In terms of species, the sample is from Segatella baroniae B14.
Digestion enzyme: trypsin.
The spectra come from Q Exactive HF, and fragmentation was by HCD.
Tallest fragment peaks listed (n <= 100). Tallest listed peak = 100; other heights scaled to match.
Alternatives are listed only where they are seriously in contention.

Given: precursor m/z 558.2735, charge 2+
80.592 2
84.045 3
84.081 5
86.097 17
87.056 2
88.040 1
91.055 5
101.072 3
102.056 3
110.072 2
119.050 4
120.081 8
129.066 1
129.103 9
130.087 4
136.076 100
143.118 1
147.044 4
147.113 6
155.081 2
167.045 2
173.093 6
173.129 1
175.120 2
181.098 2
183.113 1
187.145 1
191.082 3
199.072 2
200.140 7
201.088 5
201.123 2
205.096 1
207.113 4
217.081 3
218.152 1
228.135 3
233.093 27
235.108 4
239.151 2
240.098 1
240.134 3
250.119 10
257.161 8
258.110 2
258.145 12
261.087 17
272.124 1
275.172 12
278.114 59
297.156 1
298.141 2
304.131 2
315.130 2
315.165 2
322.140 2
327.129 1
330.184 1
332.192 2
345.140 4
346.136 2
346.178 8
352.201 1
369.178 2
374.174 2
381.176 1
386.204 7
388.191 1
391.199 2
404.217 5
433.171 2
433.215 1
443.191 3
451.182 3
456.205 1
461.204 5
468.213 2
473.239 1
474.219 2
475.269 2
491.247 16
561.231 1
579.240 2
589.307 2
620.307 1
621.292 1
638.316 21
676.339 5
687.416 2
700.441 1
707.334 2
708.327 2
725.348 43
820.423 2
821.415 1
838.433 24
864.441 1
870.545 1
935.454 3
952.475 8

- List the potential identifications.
  YNISFSEQK
Match probability: 99%

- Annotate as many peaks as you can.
  84.045 = immonium E-H2O, 84.081 = immonium K-NH3, 86.097 = immonium L/I, 87.056 = immonium N, 101.072 = immonium Q, 102.056 = immonium E, 120.081 = immonium F, 129.103 = y1-H2O, 130.087 = y1-NH3, 136.076 = immonium Y, 147.113 = y1, 173.129 = int IS-CO, 183.113 = int IS-H2O, 199.072 = int SE-H2O, 200.140 = int NI-CO, 201.123 = int IS, 207.113 = int SF-CO, 217.081 = int SE, 228.135 = int NI, 235.108 = int SF, 240.098 = int EQ-H2O, 250.119 = a2, 257.161 = y2-H2O, 258.110 = int EQ, 258.145 = y2-NH3, 261.087 = b2-NH3, 275.172 = y2, 278.114 = b2, 297.156 = int NIS-H2O, 304.131 = int SFS-H2O, 315.165 = int NIS, 322.140 = int SFS, 327.129 = int SEQ-H2O, 345.140 = int SEQ, 374.174 = b3-NH3, 386.204 = y3-H2O, 391.199 = b3, 404.217 = y3, 451.182 = int SFSE, 461.204 = b4-NH3, 473.239 = y4-H2O, 474.219 = y4-NH3, 491.247 = y4, 620.307 = y5-H2O, 621.292 = y5-NH3, 638.316 = y5, 707.334 = y6-H2O, 708.327 = y6-NH3, 725.348 = y6, 820.423 = y7-H2O, 838.433 = y7, 935.454 = y8-NH3, 952.475 = y8

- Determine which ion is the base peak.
  The peak at m/z 136.076 comes from immonium Y, that is, the immonium ion of tyrosine.